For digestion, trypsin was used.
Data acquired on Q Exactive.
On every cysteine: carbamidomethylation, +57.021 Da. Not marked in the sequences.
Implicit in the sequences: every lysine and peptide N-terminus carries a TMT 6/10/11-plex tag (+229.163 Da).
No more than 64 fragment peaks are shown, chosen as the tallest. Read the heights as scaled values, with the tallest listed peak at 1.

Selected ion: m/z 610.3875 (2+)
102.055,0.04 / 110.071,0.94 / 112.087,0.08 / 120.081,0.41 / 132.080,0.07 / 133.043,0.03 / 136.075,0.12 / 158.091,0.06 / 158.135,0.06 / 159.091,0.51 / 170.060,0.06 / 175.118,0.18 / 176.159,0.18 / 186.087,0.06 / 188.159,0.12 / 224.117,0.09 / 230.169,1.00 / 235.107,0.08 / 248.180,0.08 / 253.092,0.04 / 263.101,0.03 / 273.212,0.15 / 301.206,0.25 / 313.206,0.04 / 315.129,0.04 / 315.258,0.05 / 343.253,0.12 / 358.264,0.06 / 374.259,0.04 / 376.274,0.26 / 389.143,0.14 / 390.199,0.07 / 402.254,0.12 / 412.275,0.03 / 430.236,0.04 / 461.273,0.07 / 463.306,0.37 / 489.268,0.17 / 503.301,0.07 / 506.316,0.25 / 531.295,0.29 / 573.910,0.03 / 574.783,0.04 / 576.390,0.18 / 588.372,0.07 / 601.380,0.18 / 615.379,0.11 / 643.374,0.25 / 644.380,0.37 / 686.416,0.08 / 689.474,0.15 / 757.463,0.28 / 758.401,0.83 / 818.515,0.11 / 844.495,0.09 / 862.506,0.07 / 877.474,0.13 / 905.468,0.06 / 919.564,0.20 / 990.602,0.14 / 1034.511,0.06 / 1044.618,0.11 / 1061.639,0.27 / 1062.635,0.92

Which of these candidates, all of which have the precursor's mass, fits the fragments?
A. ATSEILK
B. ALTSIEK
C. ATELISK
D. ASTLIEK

Answer: C

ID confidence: firm, 99%
Annotated peaks: 102.055: imm. E, 230.169: whole tag, 273.212: a1, 301.206: b1, 358.264: y1-H2O, 374.259: a2, 376.274: y1, 402.254: b2, 463.306: y2, 503.301: a3, 531.295: b3, 576.390: y3, 601.380: prec-H2O(2+), 644.380: b4, 689.474: y4, 757.463: b5, 818.515: y5, 844.495: b6, 919.564: y6